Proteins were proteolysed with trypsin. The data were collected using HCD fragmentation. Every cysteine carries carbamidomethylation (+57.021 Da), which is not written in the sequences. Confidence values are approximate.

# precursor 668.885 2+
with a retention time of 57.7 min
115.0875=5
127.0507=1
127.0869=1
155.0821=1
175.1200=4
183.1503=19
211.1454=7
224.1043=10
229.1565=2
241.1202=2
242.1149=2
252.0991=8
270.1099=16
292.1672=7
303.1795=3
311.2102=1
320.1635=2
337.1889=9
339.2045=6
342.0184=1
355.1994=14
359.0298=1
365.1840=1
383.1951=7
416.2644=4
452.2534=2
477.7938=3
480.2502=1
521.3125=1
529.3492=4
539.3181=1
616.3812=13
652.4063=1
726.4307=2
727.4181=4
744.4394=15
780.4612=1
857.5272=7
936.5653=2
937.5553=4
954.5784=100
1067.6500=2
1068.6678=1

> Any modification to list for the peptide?
Yes - deamidation on N1.

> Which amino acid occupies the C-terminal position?
Arginine, written R.

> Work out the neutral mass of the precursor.
1335.755 Da, the result of (m/z minus 1.00728) times 2.

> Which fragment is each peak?
mz,ion
954.5784,y8
183.1503,int(PL-CO)
270.1099,b3
744.4394,y6
355.1994,a4
616.3812,y5
252.0991,b3-H2O
383.1951,b4
211.1454,int(PL)
857.5272,y7
339.2045,int(PLQ)
416.2644,y3
937.5553,y8-NH3
727.4181,y6-NH3
529.3492,y4
175.1200,y1
303.1795,y2
477.7938,y8++
242.1149,a3
936.5653,y8-H2O
726.4307,y6-H2O
452.2534,a5
155.0821,int(GP)
652.4063,int(PLQSLL)
480.2502,b5
539.3181,int(PLQSL)
365.1840,b4-H2O
127.0869,int(GP-CO)

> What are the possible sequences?
N[Deamidated]GPLPLQSLLQR
Confidence: 0.99

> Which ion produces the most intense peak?
m/z 954.5784 corresponds to y8, i.e. the last 8 residues (PLQSLLQR), charge 1+.

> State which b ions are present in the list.
b3, b4 and b5.

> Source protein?
C-type lectin domain family 10 member A (CLEC10A, Q8IUN9), residues 22 to 33.